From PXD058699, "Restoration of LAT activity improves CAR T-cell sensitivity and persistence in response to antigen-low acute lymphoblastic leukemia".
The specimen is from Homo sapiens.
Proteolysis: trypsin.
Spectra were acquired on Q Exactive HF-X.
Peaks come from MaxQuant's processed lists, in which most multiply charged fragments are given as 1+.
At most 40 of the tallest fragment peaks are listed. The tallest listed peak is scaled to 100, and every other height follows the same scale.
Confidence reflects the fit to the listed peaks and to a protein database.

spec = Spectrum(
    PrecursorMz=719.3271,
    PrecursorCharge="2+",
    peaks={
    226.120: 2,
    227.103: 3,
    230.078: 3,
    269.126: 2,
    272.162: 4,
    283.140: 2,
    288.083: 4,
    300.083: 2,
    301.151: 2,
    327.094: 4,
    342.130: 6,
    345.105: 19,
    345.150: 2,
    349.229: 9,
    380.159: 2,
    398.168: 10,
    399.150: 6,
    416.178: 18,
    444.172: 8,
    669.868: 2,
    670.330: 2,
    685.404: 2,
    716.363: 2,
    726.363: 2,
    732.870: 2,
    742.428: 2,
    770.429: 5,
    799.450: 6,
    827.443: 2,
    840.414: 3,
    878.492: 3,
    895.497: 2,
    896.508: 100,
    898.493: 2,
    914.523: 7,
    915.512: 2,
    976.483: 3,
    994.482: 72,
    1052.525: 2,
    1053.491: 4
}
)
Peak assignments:
int. GDG: 230.08
int. PGGG: 269.13
b3: 288.08
b4-H2O: 327.09
b4: 345.11
y3: 349.23
a5: 416.18
b5: 444.17
y7-H3PO4: 685.40
y6: 726.36
y8-H3PO4: 742.43
y9-H3PO4: 799.45
y8: 840.41
y10-H3PO4: 896.51
y10: 994.48
Shortlist:
1) DGDGVPGGGPLS[+79.9663]PAR[+6.0201] | almost certain, 99%
Modified residues: phosphorylation on S12 and a heavy SILAC label on R15; Calculated monoisotopic mass: 1436.6393 Da; Explained intensity: 76%; Bond coverage: 6 of 14; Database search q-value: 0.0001; Source protein: Rho guanine nucleotide exchange factor 1 (ARHGEF1, Q92888); Position in protein: 852-866; Species: Homo sapiens; Order taken from the database: D1-D3, P6-G7, P10-S12, P13-R15